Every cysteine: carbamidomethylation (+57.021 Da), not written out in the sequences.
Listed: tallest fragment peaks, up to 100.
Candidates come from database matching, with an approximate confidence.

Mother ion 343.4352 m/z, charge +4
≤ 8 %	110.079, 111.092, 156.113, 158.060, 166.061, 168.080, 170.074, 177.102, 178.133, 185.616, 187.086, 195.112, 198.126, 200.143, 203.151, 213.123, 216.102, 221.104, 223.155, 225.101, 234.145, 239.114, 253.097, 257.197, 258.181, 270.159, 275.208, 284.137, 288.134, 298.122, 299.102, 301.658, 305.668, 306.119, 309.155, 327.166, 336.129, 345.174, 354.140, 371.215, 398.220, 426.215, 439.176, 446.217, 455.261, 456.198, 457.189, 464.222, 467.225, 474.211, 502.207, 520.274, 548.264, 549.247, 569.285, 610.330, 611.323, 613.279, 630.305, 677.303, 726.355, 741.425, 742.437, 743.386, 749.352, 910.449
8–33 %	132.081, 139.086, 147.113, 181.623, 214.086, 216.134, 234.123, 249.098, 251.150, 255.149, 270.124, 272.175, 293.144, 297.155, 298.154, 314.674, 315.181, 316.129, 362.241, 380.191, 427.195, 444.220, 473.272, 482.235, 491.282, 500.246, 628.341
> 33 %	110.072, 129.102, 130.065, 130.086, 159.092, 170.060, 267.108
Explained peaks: 110.072: imm(H); 129.102: y1-H2O; 130.086: y1-NH3; 147.113: y1; 159.092: imm(W); 181.623: y3 2+; 257.197: y2-H2O; 258.181: y2-NH3; 275.208: y2; 298.154: b2-NH3; 305.668: y5-H2O 2+; 314.674: y5 2+; 315.181: b2; 327.166: int ESK-H2O; 336.129: int HES-H2O; 345.174: int ESK; 354.140: int HES; 362.241: y3; 371.215: y6 2+; 380.191: int LHE; 426.215: b3-H2O; 427.195: b3-NH3; 444.220: b3; 467.225: int LHES; 473.272: y4-H2O; 482.235: int HESK; 491.282: y4; 502.207: int WEW; 610.330: y5-H2O; 613.279: b4-NH3; 628.341: y5; 630.305: b4; 726.355: b5-NH3; 741.425: y6; 743.386: b5
ID: KWEWLHESKK (98%)
Formula: C65H95N17O16 | Explained intensity: 52% | Cleavages seen: 8 of 9 | Taxon: Homo sapiens | Observed mass: 1369.712 Da | Residues whose order the peaks leave open: K1-W2

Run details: The sample under study is from Homo sapiens. Cleaved with trypsin. MS/MS fragmentation: HCD.